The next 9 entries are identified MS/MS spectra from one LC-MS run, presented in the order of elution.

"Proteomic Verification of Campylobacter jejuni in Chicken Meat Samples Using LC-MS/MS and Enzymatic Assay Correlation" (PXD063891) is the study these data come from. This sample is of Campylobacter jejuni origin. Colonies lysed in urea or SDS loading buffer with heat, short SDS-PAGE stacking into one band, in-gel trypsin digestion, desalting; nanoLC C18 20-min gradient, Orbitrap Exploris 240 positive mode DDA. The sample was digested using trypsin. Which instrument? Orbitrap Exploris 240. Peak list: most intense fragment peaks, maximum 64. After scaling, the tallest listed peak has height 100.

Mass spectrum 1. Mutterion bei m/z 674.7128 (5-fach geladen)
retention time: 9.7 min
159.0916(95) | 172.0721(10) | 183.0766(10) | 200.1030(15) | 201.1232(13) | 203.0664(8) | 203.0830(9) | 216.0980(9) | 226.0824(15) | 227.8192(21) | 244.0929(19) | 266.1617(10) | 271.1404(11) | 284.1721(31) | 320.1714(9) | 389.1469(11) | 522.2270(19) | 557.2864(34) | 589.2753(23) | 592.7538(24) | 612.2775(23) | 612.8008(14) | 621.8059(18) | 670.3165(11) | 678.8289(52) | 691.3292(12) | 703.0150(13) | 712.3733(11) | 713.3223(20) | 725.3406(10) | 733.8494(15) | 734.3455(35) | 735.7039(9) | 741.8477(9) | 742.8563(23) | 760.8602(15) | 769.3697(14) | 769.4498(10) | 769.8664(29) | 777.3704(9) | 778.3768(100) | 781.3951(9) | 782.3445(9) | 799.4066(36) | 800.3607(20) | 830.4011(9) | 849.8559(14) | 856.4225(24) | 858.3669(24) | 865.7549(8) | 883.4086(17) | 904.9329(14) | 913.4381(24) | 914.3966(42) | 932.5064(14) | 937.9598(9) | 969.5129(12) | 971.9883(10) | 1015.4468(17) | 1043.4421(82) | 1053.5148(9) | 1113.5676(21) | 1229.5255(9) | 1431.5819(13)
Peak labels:
y2 284.1721
y3^2+ 200.1030
y6 712.3733
y7 799.4066
y9 969.5129
y11 1113.5676
y11^2+ 557.2864
y12^2+ 621.8059
y13^2+ 678.8289
y14^2+ 742.8563
y15^2+ 778.3768
y17^2+ 856.4225
y18^2+ 913.4381
b2 320.1714
b4 612.2775
b5 713.3223
b6 800.3607
b7 914.3966
b8 1043.4421
b8^2+ 522.2270
b9 1229.5255
b11 1431.5819
b14^2+ 858.3669
y2-H2O 266.1617
y7-H2O 781.3951
y12-H2O^2+ 612.8008
y13-NH3^2+ 670.3165
y14-H2O^2+ 733.8494
y14-NH3^2+ 734.3455
y15-H2O^2+ 769.3697
y15-NH3^2+ 769.8664
y18-NH3^2+ 904.9329
b6-H2O 782.3445
b14-NH3^2+ 849.8559
a8 1015.4468
internal NG 172.0721
internal IS 201.1232
internal SD 203.0664
internal NE-CO 216.0980
internal NE-H2O 226.0824
internal NE 244.0929
internal NGV 271.1404
internal WSD 389.1469
imm W 159.0916
Matches:
1) YRYETSNEWSDINGVAQNEGSGISGKQDHK, 99%
Monoisotopic mass: 3368.5294 Da | Bonds covered: 21 of 29

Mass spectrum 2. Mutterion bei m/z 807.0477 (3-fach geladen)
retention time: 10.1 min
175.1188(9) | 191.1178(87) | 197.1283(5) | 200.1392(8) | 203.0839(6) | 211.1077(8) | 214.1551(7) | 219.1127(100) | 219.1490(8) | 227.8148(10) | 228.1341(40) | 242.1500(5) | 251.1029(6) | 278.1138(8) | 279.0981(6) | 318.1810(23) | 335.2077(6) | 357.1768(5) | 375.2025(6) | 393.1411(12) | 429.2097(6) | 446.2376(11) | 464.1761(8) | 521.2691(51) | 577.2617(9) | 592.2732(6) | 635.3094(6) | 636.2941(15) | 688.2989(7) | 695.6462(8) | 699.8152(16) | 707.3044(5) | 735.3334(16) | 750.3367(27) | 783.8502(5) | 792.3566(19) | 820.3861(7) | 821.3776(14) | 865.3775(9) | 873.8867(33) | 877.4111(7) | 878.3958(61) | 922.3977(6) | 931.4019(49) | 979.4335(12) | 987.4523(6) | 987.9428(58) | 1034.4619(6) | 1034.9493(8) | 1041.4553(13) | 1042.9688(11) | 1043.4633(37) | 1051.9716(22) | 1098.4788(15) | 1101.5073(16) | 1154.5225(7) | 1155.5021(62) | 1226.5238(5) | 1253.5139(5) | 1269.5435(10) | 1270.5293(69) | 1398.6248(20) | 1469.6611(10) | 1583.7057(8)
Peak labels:
y1 175.1188
y5 521.2691
y6 635.3094
y8 820.3861
y9 877.4111
y12 1154.5225
y13 1269.5435
y19^2+ 987.4523
b2 219.1127
b3 318.1810
b4 446.2376
y18-NH3^2+ 922.3977
y20-NH3^2+ 1042.9688
b4-NH3 429.2097
a2 191.1178
internal GGY 278.1138
internal QLD 357.1768
internal FVQ 375.2025
internal DYN 393.1411
internal DYNA 464.1761
Matches:
1) AFVQLDYNAKDGGYGANNGSTTR, 90%
Monoisotopic mass: 2418.1200 Da | Bonds covered: 10 of 22

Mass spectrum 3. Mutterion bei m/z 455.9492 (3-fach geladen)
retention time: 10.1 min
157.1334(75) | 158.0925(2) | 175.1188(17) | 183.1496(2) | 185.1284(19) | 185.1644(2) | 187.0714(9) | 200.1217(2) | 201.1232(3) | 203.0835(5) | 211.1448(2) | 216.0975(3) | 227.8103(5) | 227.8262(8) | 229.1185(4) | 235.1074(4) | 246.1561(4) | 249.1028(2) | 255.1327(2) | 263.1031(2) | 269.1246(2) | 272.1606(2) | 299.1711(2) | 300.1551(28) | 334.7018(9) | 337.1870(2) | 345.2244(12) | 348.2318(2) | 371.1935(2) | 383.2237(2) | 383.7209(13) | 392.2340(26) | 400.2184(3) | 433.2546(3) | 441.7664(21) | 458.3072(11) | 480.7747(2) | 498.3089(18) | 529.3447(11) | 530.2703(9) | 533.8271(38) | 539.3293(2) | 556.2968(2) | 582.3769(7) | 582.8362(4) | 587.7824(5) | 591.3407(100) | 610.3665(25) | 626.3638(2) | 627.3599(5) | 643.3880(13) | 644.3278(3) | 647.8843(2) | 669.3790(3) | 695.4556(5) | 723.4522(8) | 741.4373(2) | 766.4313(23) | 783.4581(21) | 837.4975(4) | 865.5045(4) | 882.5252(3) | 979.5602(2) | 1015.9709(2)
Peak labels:
y1 175.1188
y2 246.1561
y3 345.2244
y4 458.3072
y5 529.3447
y6 643.3880
b5 539.3293
b6 610.3665
b7 723.4522
b8 837.4975
y1-NH3 158.0925
y6-NH3 626.3638
a7 695.4556
internal AIN 299.1711
Matches:
1) LTRPAAINALVAR, 99%
Monoisotopic mass: 1364.8252 Da | Bonds covered: 8 of 12

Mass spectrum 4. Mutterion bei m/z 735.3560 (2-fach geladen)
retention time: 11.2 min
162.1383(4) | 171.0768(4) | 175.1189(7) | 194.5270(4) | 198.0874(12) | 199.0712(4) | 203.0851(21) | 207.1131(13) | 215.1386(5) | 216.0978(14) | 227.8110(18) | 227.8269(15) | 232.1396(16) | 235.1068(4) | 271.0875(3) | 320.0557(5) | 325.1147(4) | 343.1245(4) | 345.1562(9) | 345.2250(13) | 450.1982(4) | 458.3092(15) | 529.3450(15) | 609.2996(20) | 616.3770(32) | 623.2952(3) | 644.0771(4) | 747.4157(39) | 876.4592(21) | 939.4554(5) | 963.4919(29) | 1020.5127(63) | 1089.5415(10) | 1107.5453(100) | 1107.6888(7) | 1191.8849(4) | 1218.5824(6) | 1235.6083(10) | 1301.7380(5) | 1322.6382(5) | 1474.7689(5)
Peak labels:
y1 175.1189
y2 232.1396
y3 345.2250
y4 458.3092
y5 529.3450
y6 616.3770
y7 747.4157
y8 876.4592
y9 963.4919
y10 1020.5127
y11 1107.5453
y12 1235.6083
y13 1322.6382
b2 235.1068
b4 450.1982
y11-H2O 1089.5415
y12-NH3 1218.5824
y12-H2O^2+ 609.2996
b3-H2O 345.1562
a2 207.1131
internal SQ-H2O 198.0874
internal SQ 216.0978
Matches:
1) FSQSGSEMSALLGR, 99%
Monoisotopic mass: 1468.6980 Da | Bonds covered: 13 of 13 | Protein match: ATP synthase subunit beta (atpD, Q0PC30)

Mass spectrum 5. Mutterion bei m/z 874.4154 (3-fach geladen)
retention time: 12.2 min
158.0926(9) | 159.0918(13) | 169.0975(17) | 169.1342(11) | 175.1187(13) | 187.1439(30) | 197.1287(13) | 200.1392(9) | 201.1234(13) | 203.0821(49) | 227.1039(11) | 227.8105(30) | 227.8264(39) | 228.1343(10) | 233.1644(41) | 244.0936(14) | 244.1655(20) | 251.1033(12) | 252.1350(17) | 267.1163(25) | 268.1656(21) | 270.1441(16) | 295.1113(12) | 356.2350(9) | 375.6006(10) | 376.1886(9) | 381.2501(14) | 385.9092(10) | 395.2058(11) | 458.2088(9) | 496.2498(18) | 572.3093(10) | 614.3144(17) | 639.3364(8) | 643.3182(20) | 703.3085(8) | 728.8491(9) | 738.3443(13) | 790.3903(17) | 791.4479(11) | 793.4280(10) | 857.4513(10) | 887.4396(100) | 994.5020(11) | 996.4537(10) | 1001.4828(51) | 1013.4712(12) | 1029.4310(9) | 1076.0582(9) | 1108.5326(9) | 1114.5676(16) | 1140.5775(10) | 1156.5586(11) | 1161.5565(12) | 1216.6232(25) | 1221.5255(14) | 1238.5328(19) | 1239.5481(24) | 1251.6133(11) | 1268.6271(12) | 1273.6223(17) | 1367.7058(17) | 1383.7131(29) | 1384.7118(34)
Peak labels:
y1 175.1187
y3 395.2058
y4 496.2498
y5 643.3182
y6 790.3903
y7 887.4396
y8 1001.4828
y9 1114.5676
y12 1383.7131
b6 738.3443
b11 1238.5328
y1-NH3 158.0926
a2 251.1033
internal PAT-H2O 252.1350
internal PAT 270.1441
y12 13C 1384.7118
Matches:
1) DYKPYAAGENEPATLNPFFTGYR, 90%
Monoisotopic mass: 2620.2234 Da | Bonds covered: 10 of 22

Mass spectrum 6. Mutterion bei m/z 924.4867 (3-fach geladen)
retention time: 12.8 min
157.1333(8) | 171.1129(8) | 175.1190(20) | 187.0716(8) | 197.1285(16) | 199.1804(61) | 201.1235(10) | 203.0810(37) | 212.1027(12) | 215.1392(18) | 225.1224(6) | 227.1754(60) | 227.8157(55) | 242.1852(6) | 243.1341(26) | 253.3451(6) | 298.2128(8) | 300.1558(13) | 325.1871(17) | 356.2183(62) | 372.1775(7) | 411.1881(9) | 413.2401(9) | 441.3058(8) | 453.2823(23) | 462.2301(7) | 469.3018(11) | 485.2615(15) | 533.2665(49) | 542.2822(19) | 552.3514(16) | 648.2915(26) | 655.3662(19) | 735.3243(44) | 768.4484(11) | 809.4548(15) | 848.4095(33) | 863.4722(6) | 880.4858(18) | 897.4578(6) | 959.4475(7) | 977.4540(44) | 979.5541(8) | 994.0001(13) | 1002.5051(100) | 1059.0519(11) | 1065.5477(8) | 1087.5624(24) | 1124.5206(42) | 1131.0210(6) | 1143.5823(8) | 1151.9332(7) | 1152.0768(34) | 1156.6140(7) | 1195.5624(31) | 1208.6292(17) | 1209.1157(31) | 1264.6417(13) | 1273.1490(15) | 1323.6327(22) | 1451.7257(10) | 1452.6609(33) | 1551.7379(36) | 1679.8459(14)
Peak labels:
y1 175.1190
y4 462.2301
y5 533.2665
y6 648.2915
y7 735.3243
y8 848.4095
y9 977.4540
y10 1124.5206
y11 1195.5624
y12 1323.6327
y13 1452.6609
y14 1551.7379
y15 1679.8459
y18^2+ 1002.5051
y19^2+ 1059.0519
y20^2+ 1087.5624
y21^2+ 1152.0768
y22^2+ 1208.6292
y23^2+ 1273.1490
b2 227.1754
b3 356.2183
b4 469.3018
b6 655.3662
b7 768.4484
b9 979.5541
y9-H2O 959.4475
y18-NH3^2+ 994.0001
y21-NH3^2+ 1143.5823
y23-NH3^2+ 1264.6417
a2 199.1804
a4 441.3058
internal GL 171.1129
internal EG 187.0716
internal LS 201.1235
internal PN 212.1027
internal LE-CO 215.1392
internal LE-H2O 225.1224
internal LK 242.1852
internal LE 243.1341
internal IEG 300.1558
internal LPN 325.1871
internal EIE 372.1775
internal IEGL 413.2401
internal PNLK 453.2823
internal LEIE 485.2615
internal PNLKV 552.3514
Matches:
1) ILEIEGLPNLKVEQAFELSDASAER, 99%
Monoisotopic mass: 2770.4389 Da | Bonds covered: 20 of 24

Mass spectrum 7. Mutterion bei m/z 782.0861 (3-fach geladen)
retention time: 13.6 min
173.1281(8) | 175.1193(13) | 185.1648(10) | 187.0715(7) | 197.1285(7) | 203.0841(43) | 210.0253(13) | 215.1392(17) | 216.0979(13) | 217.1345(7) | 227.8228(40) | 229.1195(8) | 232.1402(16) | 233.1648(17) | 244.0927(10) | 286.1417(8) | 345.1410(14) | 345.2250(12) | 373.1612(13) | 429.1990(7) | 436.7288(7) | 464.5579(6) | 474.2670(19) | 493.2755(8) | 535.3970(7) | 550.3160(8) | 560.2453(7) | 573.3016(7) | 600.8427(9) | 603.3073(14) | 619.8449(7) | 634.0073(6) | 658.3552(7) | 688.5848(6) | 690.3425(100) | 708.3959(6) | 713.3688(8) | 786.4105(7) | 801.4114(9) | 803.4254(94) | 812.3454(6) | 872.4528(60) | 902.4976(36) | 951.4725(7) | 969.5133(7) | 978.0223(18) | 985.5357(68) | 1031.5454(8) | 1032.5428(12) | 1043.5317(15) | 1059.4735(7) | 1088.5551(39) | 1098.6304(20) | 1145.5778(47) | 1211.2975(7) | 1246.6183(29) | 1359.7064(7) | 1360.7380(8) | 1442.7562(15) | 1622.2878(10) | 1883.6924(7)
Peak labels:
y1 175.1193
y2 232.1402
y3 345.2250
y4 474.2670
y5 603.3073
y6 690.3425
y7 803.4254
y8 902.4976
y9 1031.5454
y10 1088.5551
y11 1145.5778
y12 1246.6183
y13 1359.7064
b5 573.3016
b7 801.4114
b8 872.4528
b8^2+ 436.7288
b9 985.5357
b9^2+ 493.2755
b10 1098.6304
b14 1442.7562
y4-NH3^2+ 229.1195
y7-NH3 786.4105
b12-H2O^2+ 619.8449
b14-NH3^2+ 713.3688
internal GE 187.0715
internal LT-H2O 197.1285
internal AM 203.0841
internal LT 215.1392
internal TGG 216.0979
internal GGE 244.0927
internal GEV 286.1417
internal TGGE 345.1410
internal EDIA 429.1990
Matches:
1) KAMLEDIAILTGGEVISEELGR, 99%
Monoisotopic mass: 2343.2356 Da | Bonds covered: 16 of 21 | Protein match: Chaperonin GroEL (groEL, O69289)

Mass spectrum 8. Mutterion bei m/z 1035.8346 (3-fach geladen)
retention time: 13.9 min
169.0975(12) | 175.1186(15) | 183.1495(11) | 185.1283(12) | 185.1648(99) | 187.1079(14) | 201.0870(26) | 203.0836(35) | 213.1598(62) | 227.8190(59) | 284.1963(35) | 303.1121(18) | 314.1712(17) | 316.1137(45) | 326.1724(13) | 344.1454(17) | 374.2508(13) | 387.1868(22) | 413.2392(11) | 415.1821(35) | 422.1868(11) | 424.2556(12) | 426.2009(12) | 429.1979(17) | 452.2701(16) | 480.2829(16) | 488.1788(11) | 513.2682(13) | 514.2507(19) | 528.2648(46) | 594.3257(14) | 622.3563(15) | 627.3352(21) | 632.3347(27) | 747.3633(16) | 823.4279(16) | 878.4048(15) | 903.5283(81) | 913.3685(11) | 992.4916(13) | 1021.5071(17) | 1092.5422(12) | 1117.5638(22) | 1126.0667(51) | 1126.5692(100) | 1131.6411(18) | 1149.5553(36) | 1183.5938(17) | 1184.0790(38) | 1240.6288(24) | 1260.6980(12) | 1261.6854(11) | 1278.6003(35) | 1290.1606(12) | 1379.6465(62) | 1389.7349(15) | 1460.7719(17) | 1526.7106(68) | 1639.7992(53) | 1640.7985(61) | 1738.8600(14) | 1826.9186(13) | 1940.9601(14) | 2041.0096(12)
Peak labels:
y4 480.2829
y6 622.3563
y9 903.5283
y9^2+ 452.2701
y11 1131.6411
y12 1260.6980
y13 1389.7349
y14 1460.7719
b3 303.1121
Matches:
1) GMNFPGGEM[+15.9949]PAAADLGIAEEDIPAIAAYVAK, 85%
Monoisotopic mass: 3104.4835 Da | Bonds covered: 8 of 30

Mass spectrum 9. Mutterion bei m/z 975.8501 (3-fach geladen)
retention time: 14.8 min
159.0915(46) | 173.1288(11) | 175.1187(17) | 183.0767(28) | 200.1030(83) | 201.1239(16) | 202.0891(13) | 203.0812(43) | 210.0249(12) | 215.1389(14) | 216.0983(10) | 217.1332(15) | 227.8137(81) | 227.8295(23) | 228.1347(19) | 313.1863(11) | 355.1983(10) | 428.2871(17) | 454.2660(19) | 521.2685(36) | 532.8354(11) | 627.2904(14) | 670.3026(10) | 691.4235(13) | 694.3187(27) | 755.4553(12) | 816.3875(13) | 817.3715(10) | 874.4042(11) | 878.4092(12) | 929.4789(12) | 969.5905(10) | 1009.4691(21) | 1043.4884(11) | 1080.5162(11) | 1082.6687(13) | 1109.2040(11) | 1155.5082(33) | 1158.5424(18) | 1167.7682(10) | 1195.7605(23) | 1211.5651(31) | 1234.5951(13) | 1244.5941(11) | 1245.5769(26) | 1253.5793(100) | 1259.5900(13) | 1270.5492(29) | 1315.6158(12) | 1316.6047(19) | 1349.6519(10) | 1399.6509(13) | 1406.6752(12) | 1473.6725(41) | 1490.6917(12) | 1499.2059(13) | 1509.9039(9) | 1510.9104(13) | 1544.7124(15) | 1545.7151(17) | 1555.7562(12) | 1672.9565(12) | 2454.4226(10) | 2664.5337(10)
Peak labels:
y1 175.1187
y5 694.3187
y8 1009.4691
y10 1253.5793
y10^2+ 627.2904
y12 1473.6725
y13 1544.7124
b6 755.4553
b8 969.5905
b9 1082.6687
b10 1195.7605
b11^2+ 691.4235
b13 1509.9039
b14 1672.9565
b9-H2O^2+ 532.8354
a10 1167.7682
imm W 159.0915
b13 13C 1510.9104
y13 13C 1545.7151
Matches:
1) LIRFPQLTILWAGYPFSLDFNEER, 90%
Monoisotopic mass: 2924.5225 Da | Bonds covered: 11 of 23